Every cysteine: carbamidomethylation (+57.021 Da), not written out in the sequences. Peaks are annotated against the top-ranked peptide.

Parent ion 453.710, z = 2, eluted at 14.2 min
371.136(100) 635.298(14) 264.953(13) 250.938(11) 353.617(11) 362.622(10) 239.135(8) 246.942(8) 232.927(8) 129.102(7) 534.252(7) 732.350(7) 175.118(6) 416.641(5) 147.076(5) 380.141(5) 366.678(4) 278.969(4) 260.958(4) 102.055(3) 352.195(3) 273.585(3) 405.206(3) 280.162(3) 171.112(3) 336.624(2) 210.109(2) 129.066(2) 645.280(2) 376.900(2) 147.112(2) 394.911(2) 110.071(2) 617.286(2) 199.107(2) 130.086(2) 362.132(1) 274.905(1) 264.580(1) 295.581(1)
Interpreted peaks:
175.12	y1 +R
405.21	y3 +TE
534.25	y4 +E
635.30	y5 +T
732.35	y6 +P
366.68	y6 2+
617.29	y5-H2O
147.08	a2
102.06	Imm-E
ID: SSPTETER (0.99)
Cleavages seen: 5 of 7
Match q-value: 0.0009
From protein: Protein S100-A11 (S100A11, P31949)
Neutral mass: 905.405 Da
Residues the ladder does not order: T6-E7

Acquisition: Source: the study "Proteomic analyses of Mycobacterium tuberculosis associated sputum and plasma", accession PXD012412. Species in the dataset: Mycobacterium tuberculosis and Homo sapiens. Conditions of this sample: extract: FASP tryptic digest. The enzyme used for digestion was trypsin. Instrument: Q Exactive (fragmentation by HCD).